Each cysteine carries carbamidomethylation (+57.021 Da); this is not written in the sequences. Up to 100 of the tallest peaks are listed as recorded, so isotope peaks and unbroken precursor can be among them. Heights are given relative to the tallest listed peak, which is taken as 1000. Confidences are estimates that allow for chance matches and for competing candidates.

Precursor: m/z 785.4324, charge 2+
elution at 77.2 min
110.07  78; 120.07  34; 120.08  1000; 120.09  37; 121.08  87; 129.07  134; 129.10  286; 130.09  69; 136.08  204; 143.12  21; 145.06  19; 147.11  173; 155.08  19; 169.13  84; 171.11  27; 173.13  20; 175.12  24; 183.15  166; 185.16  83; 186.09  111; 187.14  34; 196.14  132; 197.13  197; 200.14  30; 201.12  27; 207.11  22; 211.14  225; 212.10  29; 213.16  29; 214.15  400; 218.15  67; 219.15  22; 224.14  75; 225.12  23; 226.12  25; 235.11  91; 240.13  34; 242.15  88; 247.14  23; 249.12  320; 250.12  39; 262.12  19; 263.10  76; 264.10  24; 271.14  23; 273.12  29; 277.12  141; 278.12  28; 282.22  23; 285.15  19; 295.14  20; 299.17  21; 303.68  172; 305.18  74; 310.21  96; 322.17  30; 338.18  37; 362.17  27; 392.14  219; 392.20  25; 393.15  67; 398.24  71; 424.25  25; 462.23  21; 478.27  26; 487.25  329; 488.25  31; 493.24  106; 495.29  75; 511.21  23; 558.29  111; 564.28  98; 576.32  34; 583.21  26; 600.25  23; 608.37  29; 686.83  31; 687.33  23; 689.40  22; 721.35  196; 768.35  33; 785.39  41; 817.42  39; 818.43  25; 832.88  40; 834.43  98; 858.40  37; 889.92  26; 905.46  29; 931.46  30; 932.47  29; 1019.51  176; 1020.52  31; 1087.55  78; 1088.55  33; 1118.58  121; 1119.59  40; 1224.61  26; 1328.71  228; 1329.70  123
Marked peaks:
129.10,y1-H2O
130.09,y1-NH3
136.08,Imm-Y
147.11,y1
214.15,a2
224.14,b2-H2O
225.12,b2-NH3
242.15,b2
285.15,int. VNA
299.17,int. NAI
310.21,int. PLV
322.17,b3-NH3
398.24,int. LVNA
424.25,int. PLVN
462.23,int. NAIY
487.25,y4
488.25,y4 13C
495.29,int. PLVNA
558.29,y5
608.37,int. PLVNAI
721.35,y6
834.43,y7
1019.51,y9
1020.52,y9 13C
1118.58,y10
1328.71,y12
1329.70,y12 13C
Proposed peptide: QIPLVNAIYAPNEK
Chance of being right: 99%
Close rivals: none
Modified residues: none; Calculated monoisotopic mass: 1568.8562 Da; Mass error: -3.8 ppm; Explained intensity: 38%; Backbone bonds with an ion: 8 of 13; Protein's organism: Streptococcus mutans; Neutral mass: 1568.850 Da; Order not fixed by the main ion series: Q1-I2, P3-L4, N6-A7, P11-E13
Likely interfering peptide: FEDFVFNDNHGVNGPVAGMSAK/3 at m/z 784.70, with y2 218.15, b2 277.12, y3 305.18, b3 392.14, y5 493.24, y6 564.28, y9 817.42, y10 931.46, y12 1087.55, y13 1224.61

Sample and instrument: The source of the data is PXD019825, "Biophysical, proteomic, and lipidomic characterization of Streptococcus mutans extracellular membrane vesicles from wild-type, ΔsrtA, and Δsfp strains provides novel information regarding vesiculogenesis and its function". The sample material stems from Streptococcus mutans serotype C. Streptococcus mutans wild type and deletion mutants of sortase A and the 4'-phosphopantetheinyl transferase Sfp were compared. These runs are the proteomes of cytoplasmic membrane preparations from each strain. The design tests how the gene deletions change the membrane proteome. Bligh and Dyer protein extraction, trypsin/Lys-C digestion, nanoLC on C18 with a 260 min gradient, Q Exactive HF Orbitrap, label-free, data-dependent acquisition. Sample conditions: material: cytoplasmic membrane; medium: Terleckyj defined medium; genotype: wild type. Digested with trypsin. What were the spectra measured on? Q Exactive HF.